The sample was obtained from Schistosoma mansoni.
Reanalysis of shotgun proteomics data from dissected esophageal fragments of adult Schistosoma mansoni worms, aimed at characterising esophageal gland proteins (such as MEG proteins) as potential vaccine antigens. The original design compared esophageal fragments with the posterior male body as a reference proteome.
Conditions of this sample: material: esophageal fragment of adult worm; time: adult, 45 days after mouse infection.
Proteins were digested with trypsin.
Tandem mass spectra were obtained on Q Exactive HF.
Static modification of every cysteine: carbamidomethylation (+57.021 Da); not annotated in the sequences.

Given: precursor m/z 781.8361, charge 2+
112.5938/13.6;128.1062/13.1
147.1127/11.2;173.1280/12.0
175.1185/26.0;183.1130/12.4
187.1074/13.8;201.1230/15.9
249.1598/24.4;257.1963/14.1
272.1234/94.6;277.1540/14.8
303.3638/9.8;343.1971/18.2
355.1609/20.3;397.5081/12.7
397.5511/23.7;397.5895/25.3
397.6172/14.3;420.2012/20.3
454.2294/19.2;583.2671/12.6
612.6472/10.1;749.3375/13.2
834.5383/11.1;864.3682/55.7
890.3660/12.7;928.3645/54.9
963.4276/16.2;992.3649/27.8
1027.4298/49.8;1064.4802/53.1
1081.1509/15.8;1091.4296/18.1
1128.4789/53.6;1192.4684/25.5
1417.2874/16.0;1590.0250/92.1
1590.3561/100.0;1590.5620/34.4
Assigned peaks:
175.1185  y1
420.2012  y4
583.2671  y5
992.3649  y8
1091.4296  y9
1192.4684  y10
272.1234  b3
928.3645  y8-CH4SO
1027.4298  y9-CH4SO
1128.4789  y10-CH4SO
454.2294  b5-H2O
Proposed peptide: VGDVTVDM[Oxidation]M[Oxidation]YGGMR
Assignment confidence: 99%
PTMs: oxidation on M8 and oxidation on M9
Formula: C63H103N17O23S3
Theoretical neutral mass: 1561.6575 Da
From protein: Citrate synthase (A0A3Q0KVH9)
Species: Schistosoma mansoni
Neutral mass: 1561.658 Da